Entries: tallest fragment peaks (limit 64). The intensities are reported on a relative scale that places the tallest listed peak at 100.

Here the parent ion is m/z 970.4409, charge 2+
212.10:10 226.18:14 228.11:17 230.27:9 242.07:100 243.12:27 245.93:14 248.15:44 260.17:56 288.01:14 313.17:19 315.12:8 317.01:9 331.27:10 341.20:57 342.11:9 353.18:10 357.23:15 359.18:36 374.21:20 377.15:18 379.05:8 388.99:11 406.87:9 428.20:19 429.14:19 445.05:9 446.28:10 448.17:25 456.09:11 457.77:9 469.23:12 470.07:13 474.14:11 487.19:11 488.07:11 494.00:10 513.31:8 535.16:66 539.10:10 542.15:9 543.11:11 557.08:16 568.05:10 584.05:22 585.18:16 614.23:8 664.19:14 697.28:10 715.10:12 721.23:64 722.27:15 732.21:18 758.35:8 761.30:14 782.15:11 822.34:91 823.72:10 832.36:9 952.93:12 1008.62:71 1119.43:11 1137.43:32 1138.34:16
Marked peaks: 248.15 y(2) +TK, 377.15 y(3) +E, 448.17 y(4) +A, 535.16 y(5) +S, 664.19 y(6) +E, 721.23 y(7) +G, 822.34 y(8) +T, 1008.62 y(9) +W, 1137.43 y(10) +E, 260.17 b(3) +TAS, 359.18 b(4) +V, 487.19 b(5) +Q, 732.21 b(7) +NM, 1119.43 y(10)-H2O, 242.07 b(3)-H2O, 341.20 b(4)-H2O, 469.23 b(5)-H2O, 722.27 y(7) 13C, 1138.34 y(10) 13C
Match: TASVQNMAEWTGESAETK
Estimated confidence: 99%
Alternatives: n/a
Modifications: none | Chemical formula: C80H126N22O32S | Calculated mass: 1938.8629 Da | Mass error: +2.2 ppm | Intensity explained: 58% | Bonds covered: 13 of 17 | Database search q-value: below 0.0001 | Source protein: Uncharacterized metallophosphoesterase YunD (yunD, O32133) | Residues: 246-263 | Species: Bacillus subtilis | Observed mass: 1938.867 Da

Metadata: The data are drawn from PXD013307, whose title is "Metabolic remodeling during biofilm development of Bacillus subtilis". The sample was obtained from Bacillus subtilis subsp. subtilis NCIB 3610 = ATCC 6051 = DSM 10. Experimental condition: strain: NCIB 3610; material: pellicle biofilm cells; time: 28 h. The protein sample was treated with trypsin for digestion. The peptide ions were fragmented by HCD. The fragment scans are low resolution (about ±0.5 m/z).